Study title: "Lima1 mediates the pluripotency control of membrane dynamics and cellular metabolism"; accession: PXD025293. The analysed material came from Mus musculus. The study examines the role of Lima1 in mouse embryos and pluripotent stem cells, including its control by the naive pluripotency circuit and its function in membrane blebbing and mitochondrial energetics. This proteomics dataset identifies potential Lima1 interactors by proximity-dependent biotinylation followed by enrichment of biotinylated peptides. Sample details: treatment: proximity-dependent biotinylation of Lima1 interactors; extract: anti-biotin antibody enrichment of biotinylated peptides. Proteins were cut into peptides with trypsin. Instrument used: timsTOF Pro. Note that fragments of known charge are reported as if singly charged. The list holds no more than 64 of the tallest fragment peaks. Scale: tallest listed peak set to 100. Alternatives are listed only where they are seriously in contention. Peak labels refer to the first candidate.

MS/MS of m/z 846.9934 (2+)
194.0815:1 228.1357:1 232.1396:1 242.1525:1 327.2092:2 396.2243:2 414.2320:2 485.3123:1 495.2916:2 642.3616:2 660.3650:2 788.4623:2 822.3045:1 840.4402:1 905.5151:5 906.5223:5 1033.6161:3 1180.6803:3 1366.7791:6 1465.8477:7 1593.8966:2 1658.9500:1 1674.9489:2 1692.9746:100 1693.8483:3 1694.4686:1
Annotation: {"1692.97": "precursor", "1465.85": "y13", "1366.78": "y12", "906.52": "y8 isotope", "905.52": "y8", "1033.62": "y9", "1180.68": "y10", "396.22": "b4-H2O", "1593.90": "y14", "788.46": "b7", "414.23": "b4", "660.37": "b6", "642.36": "b6-H2O", "495.29": "b5-H2O", "228.14": "b2", "232.14": "y2"}
Possible peptides:
#1 VQVSVFKGQVYILGR: 0.99
Formula: C79H129N21O20
Calculated mass: 1691.9723 Da
Precursor error: -0.0 ppm
Share of listed intensity explained: 91%
Backbone bonds with an ion: 8 of 14
Protein's organism: Mus musculus
Neutral mass: 1691.972 Da
Residues whose order the peaks leave open: G8-L13, G14-R15